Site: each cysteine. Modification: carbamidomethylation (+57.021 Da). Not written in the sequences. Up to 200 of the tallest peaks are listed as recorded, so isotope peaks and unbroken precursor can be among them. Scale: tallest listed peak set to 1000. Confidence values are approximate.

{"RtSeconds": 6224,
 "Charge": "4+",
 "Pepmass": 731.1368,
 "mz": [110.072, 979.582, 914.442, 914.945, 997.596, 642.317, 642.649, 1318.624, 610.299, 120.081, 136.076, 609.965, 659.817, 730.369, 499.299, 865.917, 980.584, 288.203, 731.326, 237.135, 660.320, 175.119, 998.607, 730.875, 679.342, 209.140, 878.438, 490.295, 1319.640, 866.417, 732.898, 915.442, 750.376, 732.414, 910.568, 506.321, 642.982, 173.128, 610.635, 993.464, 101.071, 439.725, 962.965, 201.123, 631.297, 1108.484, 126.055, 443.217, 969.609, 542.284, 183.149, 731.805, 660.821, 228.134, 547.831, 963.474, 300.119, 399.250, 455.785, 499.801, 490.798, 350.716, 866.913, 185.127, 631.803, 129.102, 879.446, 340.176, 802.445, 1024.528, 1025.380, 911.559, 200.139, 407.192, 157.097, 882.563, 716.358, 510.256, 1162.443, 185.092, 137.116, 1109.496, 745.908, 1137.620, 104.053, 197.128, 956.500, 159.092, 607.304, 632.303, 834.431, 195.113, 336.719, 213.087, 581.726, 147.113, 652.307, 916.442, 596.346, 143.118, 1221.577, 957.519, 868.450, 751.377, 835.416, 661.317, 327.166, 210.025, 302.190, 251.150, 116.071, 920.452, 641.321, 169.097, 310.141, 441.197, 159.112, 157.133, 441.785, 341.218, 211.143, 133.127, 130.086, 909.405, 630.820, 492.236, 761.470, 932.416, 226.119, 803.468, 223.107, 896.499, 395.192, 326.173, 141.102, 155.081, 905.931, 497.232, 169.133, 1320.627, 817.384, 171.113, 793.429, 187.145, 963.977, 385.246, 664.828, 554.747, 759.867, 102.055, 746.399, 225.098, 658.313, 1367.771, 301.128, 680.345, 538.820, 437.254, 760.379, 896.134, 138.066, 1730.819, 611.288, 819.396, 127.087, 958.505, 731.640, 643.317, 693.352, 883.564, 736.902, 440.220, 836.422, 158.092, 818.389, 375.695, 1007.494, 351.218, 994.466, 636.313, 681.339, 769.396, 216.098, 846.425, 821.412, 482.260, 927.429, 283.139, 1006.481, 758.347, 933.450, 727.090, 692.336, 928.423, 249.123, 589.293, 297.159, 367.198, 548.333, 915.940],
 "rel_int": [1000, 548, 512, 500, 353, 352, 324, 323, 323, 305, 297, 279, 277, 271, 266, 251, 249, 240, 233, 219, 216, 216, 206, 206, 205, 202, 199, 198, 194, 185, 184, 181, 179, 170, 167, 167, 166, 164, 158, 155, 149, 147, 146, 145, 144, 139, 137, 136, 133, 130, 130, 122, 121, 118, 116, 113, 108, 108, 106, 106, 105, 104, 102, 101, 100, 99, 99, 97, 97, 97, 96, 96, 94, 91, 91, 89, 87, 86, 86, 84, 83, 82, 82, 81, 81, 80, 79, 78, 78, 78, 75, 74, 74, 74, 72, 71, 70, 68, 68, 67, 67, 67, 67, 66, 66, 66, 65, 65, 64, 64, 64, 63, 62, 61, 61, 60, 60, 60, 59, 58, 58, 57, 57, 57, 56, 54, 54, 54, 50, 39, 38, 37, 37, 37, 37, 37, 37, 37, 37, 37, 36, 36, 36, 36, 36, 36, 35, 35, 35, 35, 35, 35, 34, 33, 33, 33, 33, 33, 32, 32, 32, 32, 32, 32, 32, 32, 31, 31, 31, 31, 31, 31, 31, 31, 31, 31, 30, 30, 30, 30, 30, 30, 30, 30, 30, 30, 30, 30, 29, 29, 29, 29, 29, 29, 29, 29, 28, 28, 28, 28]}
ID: HVIRPPPISPPPDSLPLDDGAAHVMHR, 99%
Formula: C130H205N39O36S
Matched intensity: 63%
Bonds covered: 22 of 26
Protein's organism: Homo sapiens
Precursor neutral mass: 2920.518 Da
Residues the ladder does not order: H1-V2, I3-R4, P7-I8, M25-H26
Fragment annotation: 104.053 immonium M, 110.072 immonium H, 157.097 SP-CO internal, 158.092 y1-NH3, 173.128 IS-CO internal, 175.119 y1, 183.149 PI-CO internal, 185.092 SP internal, 195.113 PP internal, 201.123 IS internal, 209.140 a2, 211.143 PI internal, 213.087 PD internal, 237.135 b2, 300.119 PDS internal, 302.190 b5²⁺, 310.141 PPD internal, 326.173 PLD internal, 340.176 y5²⁺, 350.716 b6²⁺, 351.218 b6²⁺+i, 375.695 y6²⁺, 407.192 PPPD internal, 439.725 y8²⁺, 440.220 y12³⁺, 441.197 PLDD internal, 443.217 y3, 455.785 b8²⁺, 490.295 b9-H2O²⁺, 490.798 b9-H2O²⁺+i, 497.232 y9²⁺, 499.299 b9²⁺, 499.801 b9²⁺+i, 506.321 b4, 510.256 PPDSL internal, 538.820 b10-H2O²⁺, 542.284 y4, 547.831 b10²⁺, 548.333 b10²⁺+i, 554.747 y10²⁺, 596.346 b11²⁺, 607.304 PPPDSL internal, 609.965 y17³⁺, 610.299 y17³⁺+i, 610.635 y17³⁺+2i, 611.288 y11²⁺, 642.317 y18³⁺, 642.649 y18³⁺+i, 642.982 y18³⁺+2i, 643.317 y18³⁺+3i, 659.817 y12²⁺, 660.320 y12²⁺+i, 660.821 y12²⁺+2i, 661.317 y12²⁺+3i, 679.342 y5, 680.345 y5+i, 716.358 y13²⁺, 736.902 b14-H2O²⁺, 745.908 b14²⁺, 750.376 y6, 751.377 y6+i, 759.867 y14²⁺, 802.445 b15²⁺, 817.384 y15²⁺, 821.412 y7, 865.917 y16²⁺, 866.417 y16²⁺+i, 866.913 y16²⁺+2i, 878.438 y8, 879.446 y8+i, 882.563 a8, 883.564 a8+i, 905.931 y17-NH3²⁺, 910.568 b8, 914.442 y17²⁺, 914.945 y17²⁺+i, 915.442 y17²⁺+2i, 915.940 y17²⁺+3i, 962.965 y18²⁺, 963.474 y18²⁺+i, 963.977 y18²⁺+2i, 979.582 b9-H2O, 980.584 b9-H2O+i, 993.464 y9, 994.466 y9+i, 997.596 b9, 998.607 b9+i, 1006.481 y19²⁺, 1108.484 y10, 1109.496 y10+i, 1221.577 y11, 1318.624 y12, 1730.819 y16

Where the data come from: The biological material was derived from Homo sapiens. Sample conditions: material: cultured cells; method: SILAC triplex (light, medium, heavy), Q Exactive HCD DDA; mixed cell types: embryonic stem cells, embryonic stem cell-derived MSC, bone marrow-derived MSC; extract: nuclear protein fraction; fraction: 7. Cleavage enzyme: trypsin. Fragmentation type: HCD.